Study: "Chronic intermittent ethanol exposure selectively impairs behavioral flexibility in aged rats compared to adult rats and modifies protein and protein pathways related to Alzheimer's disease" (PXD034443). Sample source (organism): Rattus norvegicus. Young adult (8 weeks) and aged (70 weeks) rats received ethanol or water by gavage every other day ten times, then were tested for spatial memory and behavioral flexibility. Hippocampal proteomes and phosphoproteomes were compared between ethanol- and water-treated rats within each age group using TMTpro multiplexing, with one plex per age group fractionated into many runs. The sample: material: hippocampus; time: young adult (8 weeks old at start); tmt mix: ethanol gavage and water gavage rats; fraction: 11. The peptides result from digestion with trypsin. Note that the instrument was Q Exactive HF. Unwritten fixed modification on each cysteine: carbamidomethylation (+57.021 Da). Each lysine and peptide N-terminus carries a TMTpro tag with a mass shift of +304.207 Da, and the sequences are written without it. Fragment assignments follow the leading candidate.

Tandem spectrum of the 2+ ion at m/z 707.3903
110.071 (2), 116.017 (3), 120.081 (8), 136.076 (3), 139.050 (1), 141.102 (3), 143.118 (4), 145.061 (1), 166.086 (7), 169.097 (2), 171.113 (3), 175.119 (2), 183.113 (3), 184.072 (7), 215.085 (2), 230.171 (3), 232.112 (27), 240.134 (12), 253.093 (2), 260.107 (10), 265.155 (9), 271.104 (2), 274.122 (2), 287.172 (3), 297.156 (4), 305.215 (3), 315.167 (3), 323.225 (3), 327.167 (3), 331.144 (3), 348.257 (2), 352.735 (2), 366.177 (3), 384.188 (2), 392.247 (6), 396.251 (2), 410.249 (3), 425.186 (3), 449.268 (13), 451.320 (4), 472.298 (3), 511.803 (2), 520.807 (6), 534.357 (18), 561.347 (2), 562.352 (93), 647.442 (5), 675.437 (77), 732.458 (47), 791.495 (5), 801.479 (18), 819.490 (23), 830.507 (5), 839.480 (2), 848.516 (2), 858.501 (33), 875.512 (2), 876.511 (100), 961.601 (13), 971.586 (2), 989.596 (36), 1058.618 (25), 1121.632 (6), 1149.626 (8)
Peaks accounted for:
y1 +F: 166.086
y2 +V: 265.155
y3 +C: 425.186
b1 +S: 392.247
b2 +G: 449.268
b3 +I: 562.352
b4 +I: 675.437
b5 +G: 732.458
b6 +S: 819.490
b7 +G: 876.511
b8 +L: 989.596
b9 +C: 1149.626
b6-H2O: 801.479
b7-H2O: 858.501
b8-H2O: 971.586
a3: 534.357
a4: 647.442
a6: 791.495
a7: 848.516
a8: 961.601
a9: 1121.632
int GI-CO: 143.118
int GS: 145.061
int GI: 171.113
int CV-CO: 232.112
int CV: 260.107
int LC: 274.122
int IGSG: 315.167
int GLC: 331.144
imm. F: 120.081
cleaved tag: 305.215
Proposed sequence: SGIIGSGLCVF
Est. probability: 0.99
Monoisotopic mass: 1412.7658 Da
Precursor mass error: +0.2 ppm
Explained intensity: 83%
Source protein: Sphingomyelin phosphodiesterase 2 (Smpd2, Q9ET64)
Residues: 75-85
Species: Rattus norvegicus